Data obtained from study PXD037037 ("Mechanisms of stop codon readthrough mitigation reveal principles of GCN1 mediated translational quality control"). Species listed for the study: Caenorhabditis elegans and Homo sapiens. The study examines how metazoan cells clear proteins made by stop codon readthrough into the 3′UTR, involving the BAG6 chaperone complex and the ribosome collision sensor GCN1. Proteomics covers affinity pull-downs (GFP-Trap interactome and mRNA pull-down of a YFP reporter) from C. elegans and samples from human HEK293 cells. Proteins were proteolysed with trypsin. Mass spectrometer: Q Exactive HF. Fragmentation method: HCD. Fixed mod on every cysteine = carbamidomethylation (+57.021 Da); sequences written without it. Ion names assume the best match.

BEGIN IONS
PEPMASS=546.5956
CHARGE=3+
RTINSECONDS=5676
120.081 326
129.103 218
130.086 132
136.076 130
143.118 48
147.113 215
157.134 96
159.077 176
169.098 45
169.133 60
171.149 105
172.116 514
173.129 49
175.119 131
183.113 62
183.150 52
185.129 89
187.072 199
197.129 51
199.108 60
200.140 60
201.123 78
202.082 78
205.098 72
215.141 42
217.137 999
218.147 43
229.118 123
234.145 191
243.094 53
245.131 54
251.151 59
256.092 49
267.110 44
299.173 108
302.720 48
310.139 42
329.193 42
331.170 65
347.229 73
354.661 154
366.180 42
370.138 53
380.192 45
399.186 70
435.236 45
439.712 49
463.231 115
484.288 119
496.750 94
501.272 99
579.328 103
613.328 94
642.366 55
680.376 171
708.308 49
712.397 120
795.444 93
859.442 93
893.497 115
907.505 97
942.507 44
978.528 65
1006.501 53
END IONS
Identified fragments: 147.11 y1 +K, 234.15 y2 +S, 347.23 y3 +L, 484.29 y4 +H, 613.33 y5 +E, 712.40 y6 +V, 859.44 y7 +M[Oxidation], 1006.50 y8 +F, 245.13 b2 +MI, 129.10 y1-H2O, 130.09 y1-NH3, 942.51 y8-CH4SO, 217.14 a2, 366.18 VEH internal, 380.19 EHL internal, 120.08 Imm-F
Proposed sequence: MIDASNFM[Oxidation]VEHLSK, 0.99
Error: +3.7 ppm
Matched intensity: 40%
Cleavages seen: 9 of 13
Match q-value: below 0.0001
Protein: Mitochondrial import inner membrane translocase subunit Tim8 (ddp-1, Q9N408)
Species: Caenorhabditis elegans
Measured neutral mass: 1636.765 Da
Order not fixed by the main ion series: M1-I2, D3-N6